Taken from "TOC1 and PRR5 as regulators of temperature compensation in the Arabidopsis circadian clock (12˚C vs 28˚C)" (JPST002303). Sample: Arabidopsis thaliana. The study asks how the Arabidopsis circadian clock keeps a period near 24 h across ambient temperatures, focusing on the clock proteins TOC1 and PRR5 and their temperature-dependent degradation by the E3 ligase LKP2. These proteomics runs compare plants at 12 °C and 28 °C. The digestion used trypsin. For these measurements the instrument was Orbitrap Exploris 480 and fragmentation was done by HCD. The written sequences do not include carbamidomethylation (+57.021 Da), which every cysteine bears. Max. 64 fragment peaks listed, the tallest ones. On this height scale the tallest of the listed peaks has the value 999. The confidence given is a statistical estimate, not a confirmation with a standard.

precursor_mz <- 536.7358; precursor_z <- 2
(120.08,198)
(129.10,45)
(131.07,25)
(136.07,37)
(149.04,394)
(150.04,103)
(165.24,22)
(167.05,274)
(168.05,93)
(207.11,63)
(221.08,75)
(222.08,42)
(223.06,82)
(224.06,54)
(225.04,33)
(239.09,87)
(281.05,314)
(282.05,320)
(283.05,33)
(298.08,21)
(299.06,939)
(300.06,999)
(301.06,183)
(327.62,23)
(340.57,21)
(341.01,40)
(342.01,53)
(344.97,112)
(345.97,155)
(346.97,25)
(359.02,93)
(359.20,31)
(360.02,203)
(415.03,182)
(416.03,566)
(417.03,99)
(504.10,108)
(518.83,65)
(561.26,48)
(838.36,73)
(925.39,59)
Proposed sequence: FSGGYSDSPR (confidence 0.90)
Theoretical neutral mass: 1071.4621 Da
Error: -4.7 ppm
Matched intensity: 8%
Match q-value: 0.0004
Observed mass: 1071.457 Da
Fragment matches: immonium F = 120.08, immonium Y = 136.07, a2 = 207.11, y3 = 359.20, y5 = 561.26, y8 = 838.36, y9 = 925.39